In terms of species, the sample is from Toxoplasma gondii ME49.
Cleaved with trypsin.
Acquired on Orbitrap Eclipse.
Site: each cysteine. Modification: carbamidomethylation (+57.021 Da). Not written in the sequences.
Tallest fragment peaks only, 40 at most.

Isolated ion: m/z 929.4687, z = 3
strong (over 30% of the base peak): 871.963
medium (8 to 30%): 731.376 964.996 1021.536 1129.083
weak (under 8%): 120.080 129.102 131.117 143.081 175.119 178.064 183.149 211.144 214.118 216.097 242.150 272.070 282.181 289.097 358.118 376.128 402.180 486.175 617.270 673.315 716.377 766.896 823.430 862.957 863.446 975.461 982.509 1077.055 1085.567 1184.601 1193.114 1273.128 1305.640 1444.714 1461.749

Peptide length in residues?
The peptide has 25 residues.

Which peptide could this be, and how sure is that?
1. LQCQSQLADPLAPSTALFEAEANRR	very high, 99%

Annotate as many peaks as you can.
imm F = 120.080, y1 = 175.119, internal-PL-CO = 183.149, internal-PL = 211.144, internal-QS = 216.097, b2 = 242.150, internal-PLA = 282.181, internal-QC = 289.097, internal-CQS-H2O = 358.118, internal-CQS = 376.128, b3 = 402.180, b5 = 617.270, y6 = 716.377, y13^2 = 731.376, y14^2 = 766.896, y15^2 = 823.430, y16-H2O^2 = 862.957, y16-NH3^2 = 863.446, y16^2 = 871.963, y18^2 = 964.996, y8-NH3 = 975.461, y19^2 = 1021.536, y20-NH3^2 = 1077.055, y20^2 = 1085.567, y21^2 = 1129.083, y22-NH3^2 = 1184.601, y22^2 = 1193.114, y23^2 = 1273.128, y13-NH3 = 1444.714, y13 = 1461.749